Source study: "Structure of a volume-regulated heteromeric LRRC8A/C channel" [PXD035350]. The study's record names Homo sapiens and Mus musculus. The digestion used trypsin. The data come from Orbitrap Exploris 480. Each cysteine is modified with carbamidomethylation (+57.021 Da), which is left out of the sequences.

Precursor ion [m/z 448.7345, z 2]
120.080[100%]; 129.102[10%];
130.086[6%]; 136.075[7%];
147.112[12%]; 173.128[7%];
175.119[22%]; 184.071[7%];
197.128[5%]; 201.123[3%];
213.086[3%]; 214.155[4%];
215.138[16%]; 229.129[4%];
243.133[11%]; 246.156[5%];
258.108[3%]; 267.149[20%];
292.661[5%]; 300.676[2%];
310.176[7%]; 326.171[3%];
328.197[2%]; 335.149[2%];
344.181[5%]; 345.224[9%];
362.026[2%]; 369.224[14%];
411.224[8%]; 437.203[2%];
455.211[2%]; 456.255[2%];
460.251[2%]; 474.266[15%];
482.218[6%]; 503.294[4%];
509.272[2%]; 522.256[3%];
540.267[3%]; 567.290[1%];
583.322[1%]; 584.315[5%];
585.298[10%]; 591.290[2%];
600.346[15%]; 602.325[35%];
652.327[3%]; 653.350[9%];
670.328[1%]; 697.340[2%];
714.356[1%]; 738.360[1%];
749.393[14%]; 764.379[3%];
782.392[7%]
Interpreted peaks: {"175.119": "y1 +R", "246.156": "y2 +A", "345.224": "y3 +V", "474.266": "y4 +E", "602.325": "y5 +Q", "749.393": "y6 +F", "229.129": "y2-17", "328.197": "y3-17", "456.255": "y4-18", "584.315": "y5-18", "585.298": "y5-17", "292.661": "y5-18^2", "267.149": "a2", "258.108": "int(QE)", "120.080": "imm. F"}
Proposed peptide: FFQEVAR
Estimated confidence: near certain
Mods: none; Precursor mass error: -0.8 ppm; Bonds covered: 6 of 6; Termini: one end was not made by the enzyme; Residues whose order the peaks leave open: none